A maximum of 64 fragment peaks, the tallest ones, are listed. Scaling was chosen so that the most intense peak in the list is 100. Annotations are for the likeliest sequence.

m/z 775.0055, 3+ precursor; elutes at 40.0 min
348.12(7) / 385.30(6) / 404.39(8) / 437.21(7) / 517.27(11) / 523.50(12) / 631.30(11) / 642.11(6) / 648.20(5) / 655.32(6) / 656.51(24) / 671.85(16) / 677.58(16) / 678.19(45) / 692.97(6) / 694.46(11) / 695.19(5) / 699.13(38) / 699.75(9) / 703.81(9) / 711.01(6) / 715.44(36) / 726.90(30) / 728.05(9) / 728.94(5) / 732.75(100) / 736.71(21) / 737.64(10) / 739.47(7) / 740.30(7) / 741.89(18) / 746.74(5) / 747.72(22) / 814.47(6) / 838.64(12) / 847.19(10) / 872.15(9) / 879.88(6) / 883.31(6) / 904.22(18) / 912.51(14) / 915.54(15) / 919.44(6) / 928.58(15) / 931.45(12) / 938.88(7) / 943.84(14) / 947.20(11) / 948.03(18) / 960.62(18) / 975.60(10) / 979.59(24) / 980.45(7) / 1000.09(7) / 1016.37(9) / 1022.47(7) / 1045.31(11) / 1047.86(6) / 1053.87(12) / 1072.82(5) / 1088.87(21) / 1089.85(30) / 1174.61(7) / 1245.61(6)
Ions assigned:
* 348.12 = b3-H2O
* 404.39 = y3
* 437.21 = b4
* 517.27 = y4
* 523.50 = y8++
* 631.30 = y5
* 655.32 = b6
* 699.13 = y17+++
* 847.19 = b14++
* 904.22 = b15++
* 919.44 = a8
* 931.45 = y7
* 943.84 = y15++
* 947.20 = b8
* 960.62 = b16++
* 979.59 = y16++
* 1045.31 = y8 or b17-NH3++
* 1047.86 = y17++
* 1053.87 = b17++
* 1088.87 = b18++
* 1174.61 = y9
* 1245.61 = y10
Assignment: DLHAM[Oxidation]AEM[Dioxidation]MAENYHNIWAK
Posterior probability: 70%
Also possible: DLHAMAEM[Dioxidation]M[Oxidation]AENYHNIWAK (prob. 10%); DLHAM[Dioxidation]AEMM[Oxidation]AENYHNIWAK (prob. 10%)
The doubt is over which residue is modified.
Protein: Ryanodine receptor 2 (Ryr2, E9Q401)
Protein positions: 2835-2853
Protein's organism: Mus musculus
Measured neutral mass: 2321.995 Da

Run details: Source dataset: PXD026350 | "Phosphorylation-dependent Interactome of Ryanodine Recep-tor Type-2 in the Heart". Species of origin: Mus musculus. Experimental condition: material: heart ventricle lysate. The peptides come from proteins digested with trypsin. How were the spectra acquired? On LTQ Orbitrap Discovery, using CID. Fragment masses are of low resolution, good to about 0.5 m/z.